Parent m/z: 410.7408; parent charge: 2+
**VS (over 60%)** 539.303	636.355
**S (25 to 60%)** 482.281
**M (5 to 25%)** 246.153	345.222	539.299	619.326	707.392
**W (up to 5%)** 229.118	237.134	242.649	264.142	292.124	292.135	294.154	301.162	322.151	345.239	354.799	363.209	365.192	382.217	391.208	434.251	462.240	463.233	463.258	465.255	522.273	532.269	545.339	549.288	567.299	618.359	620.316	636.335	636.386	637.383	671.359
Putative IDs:
* LAPGHVAR	secure
Formula: C36H61N13O9
Theoretical neutral mass: 819.4715 Da
Intensity explained: 84%
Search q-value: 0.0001
Precursor neutral mass: 819.467 Da
Residues whose order the peaks leave open: A7-R8
Peak labels: 237.134 int(HV); 246.153 y2; 294.154 int(GHV); 345.222 y3; 365.192 int(GHVA); 391.208 int(PGHV); 462.240 int(PGHVA); 465.255 y4-NH3; 482.281 y4; 522.273 y5-NH3; 539.303 y5; 619.326 y6-NH3; 636.355 y6; 707.392 y7

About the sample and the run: Source species: Caulobacter vibrioides NA1000. Experimental condition: strain: NA1000; medium: PYE. The digest was prepared with trypsin. Instrument of acquisition: timsTOF Pro.